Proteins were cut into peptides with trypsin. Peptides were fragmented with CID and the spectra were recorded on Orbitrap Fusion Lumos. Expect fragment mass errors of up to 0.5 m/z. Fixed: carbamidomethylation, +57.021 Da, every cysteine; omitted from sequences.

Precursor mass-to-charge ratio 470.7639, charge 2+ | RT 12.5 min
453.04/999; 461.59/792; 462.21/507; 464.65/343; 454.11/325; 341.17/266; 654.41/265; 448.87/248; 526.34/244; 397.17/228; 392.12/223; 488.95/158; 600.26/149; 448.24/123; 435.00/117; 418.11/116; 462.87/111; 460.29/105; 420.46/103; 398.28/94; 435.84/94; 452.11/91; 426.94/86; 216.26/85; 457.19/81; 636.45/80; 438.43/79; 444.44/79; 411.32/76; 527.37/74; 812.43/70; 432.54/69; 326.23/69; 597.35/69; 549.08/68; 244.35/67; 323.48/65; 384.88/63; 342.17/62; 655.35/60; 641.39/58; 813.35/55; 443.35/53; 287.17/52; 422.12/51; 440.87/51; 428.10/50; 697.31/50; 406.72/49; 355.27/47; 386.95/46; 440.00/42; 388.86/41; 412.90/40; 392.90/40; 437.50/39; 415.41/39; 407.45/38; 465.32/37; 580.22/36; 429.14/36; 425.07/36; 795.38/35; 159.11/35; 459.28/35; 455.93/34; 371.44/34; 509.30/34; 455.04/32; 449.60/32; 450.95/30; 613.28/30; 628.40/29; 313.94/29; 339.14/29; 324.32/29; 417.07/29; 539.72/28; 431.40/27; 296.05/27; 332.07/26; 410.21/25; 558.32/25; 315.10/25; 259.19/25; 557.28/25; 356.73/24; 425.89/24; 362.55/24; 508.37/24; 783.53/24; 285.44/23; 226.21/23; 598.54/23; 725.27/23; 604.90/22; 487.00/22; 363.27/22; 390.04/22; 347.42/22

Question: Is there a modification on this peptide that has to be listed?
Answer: No reportable modification.

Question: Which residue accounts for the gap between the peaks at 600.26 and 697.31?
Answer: They sit 97.05 apart, and that matches proline (P) (residue mass 97.05).

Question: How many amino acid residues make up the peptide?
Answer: 11 residues in total.

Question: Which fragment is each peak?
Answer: 461.59 precursor-H2O²⁺; 341.17 y3; 654.41 y7; 526.34 y5; 397.17 b6-H2O; 600.26 b8; 420.46 y10²⁺; 527.37 y5 iso1; 597.35 y6; 655.35 y7 iso1; 287.17 b4; 697.31 b9; 159.11 b2; 509.30 y5-NH3; 259.19 a4; 598.54 y6 iso1

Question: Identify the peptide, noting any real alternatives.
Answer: TGGAGAGKPPK, 99%

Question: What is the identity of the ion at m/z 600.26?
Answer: At m/z 600.26 the ion is b8, which denotes the first 8 residues (TGGAGAGK), charge 1+.